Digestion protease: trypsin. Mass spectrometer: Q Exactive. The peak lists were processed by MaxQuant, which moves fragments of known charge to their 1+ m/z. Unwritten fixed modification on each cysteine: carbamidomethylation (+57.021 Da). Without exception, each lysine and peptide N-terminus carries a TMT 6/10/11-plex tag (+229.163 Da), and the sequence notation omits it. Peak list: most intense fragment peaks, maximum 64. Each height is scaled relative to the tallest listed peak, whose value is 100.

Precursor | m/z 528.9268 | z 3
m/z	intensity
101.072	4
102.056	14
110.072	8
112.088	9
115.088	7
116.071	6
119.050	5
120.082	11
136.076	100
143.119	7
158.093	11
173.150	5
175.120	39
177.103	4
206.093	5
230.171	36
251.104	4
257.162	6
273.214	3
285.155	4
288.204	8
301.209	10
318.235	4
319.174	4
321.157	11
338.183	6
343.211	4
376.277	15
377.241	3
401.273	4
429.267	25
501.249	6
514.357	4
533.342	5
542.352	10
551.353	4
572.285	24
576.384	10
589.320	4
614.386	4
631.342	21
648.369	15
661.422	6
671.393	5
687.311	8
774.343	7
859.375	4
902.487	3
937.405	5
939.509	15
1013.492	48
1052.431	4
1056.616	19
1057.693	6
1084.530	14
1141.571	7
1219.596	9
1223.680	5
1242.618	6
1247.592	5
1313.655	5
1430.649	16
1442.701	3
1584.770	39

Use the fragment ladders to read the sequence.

The precursor ion (m/z 528.9268, charge 3+) has a neutral mass of 1583.759 Da.

Stepping through the y ions from the C-terminus, beginning from water plus a proton (19.018):
y1 175.120: +156.102 = R
y2 338.183: +163.063 = Y
y3 501.249: +163.066 = Y
y4 572.285: +71.036 = A
y5 687.311: +115.026 = D
y6 774.343: +87.032 = S
y7 937.405: +163.062 = Y
y8 1052.431: +115.026 = D
Whole peptide (MH+) minus the last y ion: 532.33 = a gap that fits F + R, after taking off the terminal +229.16 (order open)

Here is the b series, read from the N-terminus and starting from a proton (1.007):
b1 377.241: +376.234 = F with the terminal +229.16
b2 533.342: +156.101 = R
b3 648.369: +115.027 = D
b 1013.492: +365.123 = an unassigned stretch
b 1084.530: +71.038 = A
b 1247.592: +163.062 = Y
Remaining mass between the last b ion and MH+ - H2O: 319.16 = a gap that fits R + Y (order open)

Peptide: FRDYSDAYYR | calculated mass: 1583.757 Da.

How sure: 0.99
Peak annotations:
  136.076 imm Y
  1013.492 b6
  175.120 y1
  1584.770 precursor
  230.171 intact tag
  572.285 y4
  631.342 b3-17
  648.369 b3
  1084.530 b7
  120.082 imm F
  158.093 y1-17
  321.157 y2-17
  1219.596 a8
  112.088 imm R-17
  687.311 y5
  774.343 y6
  501.249 y3
  338.183 y2
  533.342 b2
  1247.592 b8
  937.405 y7
  251.104 internal YS
  1052.431 y8
  377.241 b1